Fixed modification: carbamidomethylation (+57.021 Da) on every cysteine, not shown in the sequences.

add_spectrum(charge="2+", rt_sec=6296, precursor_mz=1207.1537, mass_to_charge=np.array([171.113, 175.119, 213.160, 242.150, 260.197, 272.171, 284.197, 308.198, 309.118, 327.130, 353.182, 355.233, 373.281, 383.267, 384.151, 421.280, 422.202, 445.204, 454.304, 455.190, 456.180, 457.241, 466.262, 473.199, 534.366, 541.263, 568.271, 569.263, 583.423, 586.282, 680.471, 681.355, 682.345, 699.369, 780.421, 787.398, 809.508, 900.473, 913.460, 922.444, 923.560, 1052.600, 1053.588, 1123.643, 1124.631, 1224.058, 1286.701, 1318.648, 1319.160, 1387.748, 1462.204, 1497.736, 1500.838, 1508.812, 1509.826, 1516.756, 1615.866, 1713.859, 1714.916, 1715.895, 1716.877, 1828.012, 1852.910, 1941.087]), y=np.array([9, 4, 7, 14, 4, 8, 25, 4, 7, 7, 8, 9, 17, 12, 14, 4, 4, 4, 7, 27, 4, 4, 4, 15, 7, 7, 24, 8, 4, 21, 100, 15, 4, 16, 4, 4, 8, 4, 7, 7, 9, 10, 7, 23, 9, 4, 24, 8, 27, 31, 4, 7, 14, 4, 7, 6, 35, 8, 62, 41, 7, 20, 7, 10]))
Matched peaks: {"260.20": "y2 +LK", "373.28": "y3 +L", "583.42": "y5 +PI", "680.47": "y6 +P", "809.51": "y7 +E", "923.56": "y8 +N", "1052.60": "y9 +E", "1123.64": "y10 +A", "1286.70": "y11 +Y", "1387.75": "y12 +T", "1500.84": "y13 +L", "1615.87": "y14 +D", "1714.92": "y15 +V", "1828.01": "y16 +I", "1941.09": "y17 +L", "473.20": "b5", "586.28": "b6 +L", "699.37": "b7 +I", "913.46": "b9 +VD", "327.13": "b3-18", "384.15": "b4-18", "455.19": "b5-18", "456.18": "b5-17", "568.27": "b6-18", "569.26": "b6-17", "681.36": "b7-18", "682.35": "b7-17", "780.42": "b8-18", "445.20": "a5", "213.16": "int(IV)", "242.15": "int(GAL)", "308.20": "int(PPI)", "355.23": "int(GALI)", "421.28": "int(PPIL)", "534.37": "int(PPILL)"}
Candidate: ESQGALIVDLTYAENEPPILLK [99%]
Elemental formula: C109H177N25O36; Mass error: +5.8 ppm; Share of listed intensity explained: 69%; Backbone bonds with an ion: 15 of 21; Source protein: Arginine--tRNA ligase (argS, Q1D785); Protein positions: 280-301; Precursor neutral mass: 2412.293 Da; Residues the ladder does not order: E1-A5, P18-I19, L21-K22

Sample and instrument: The sample is from Myxococcus xanthus DK 1622. Recorded for this sample: strain: DK1622 derivative. Digestion protease: trypsin. MS instrument: Q Exactive.